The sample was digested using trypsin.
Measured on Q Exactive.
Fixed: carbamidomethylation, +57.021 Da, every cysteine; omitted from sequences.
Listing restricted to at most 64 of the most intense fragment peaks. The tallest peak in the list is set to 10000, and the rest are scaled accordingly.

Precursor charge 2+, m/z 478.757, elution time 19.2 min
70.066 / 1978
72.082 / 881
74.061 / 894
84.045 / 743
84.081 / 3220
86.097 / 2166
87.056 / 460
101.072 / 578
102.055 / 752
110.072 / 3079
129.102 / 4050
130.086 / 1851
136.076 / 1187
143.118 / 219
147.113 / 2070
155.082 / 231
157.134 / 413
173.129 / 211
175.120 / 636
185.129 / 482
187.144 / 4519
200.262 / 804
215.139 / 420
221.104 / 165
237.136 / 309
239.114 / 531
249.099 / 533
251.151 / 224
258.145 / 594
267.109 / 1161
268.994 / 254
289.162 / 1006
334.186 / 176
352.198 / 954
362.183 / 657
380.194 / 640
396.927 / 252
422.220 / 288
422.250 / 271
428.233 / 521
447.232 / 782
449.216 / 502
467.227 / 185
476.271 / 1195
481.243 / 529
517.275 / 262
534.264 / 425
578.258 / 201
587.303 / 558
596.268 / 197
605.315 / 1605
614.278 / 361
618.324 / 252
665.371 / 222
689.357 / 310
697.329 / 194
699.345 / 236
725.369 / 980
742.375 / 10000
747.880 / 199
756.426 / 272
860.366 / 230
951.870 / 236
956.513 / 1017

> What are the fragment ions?
- 147.113: y1
- 476.271: y4
- 605.315: y5
- 742.375: y6
- 428.233: y7²⁺
- 215.139: b2
- 352.198: b3
- 481.243: b4
- 129.102: y1-H2O
- 130.086: y1-NH3
- 258.145: y2-H2O
- 587.303: y5-H2O
- 334.186: b3-H2O
- 74.061: a1
- 187.144: a2
- 956.513: precursor
- 239.114: internal-HE-CO
- 249.099: internal-HE-H2O
- 251.151: internal-LH
- 267.109: internal-HE
- 362.183: internal-LHE-H2O
- 380.194: internal-LHE
- 467.227: internal-HELS
- 84.045: E-H2O immonium
- 84.081: K-NH3 immonium
- 86.097: L/I immonium
- 102.055: E immonium
- 110.072: H immonium

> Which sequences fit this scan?
TLHELSEK
Chance of being right: 0.99
Looks chimeric with: GKVHVTDYSNASR, charge 3, m/z 478.58; its peaks: y1 175.120, b4 422.250, y4 447.232, y5 534.264, y6 697.329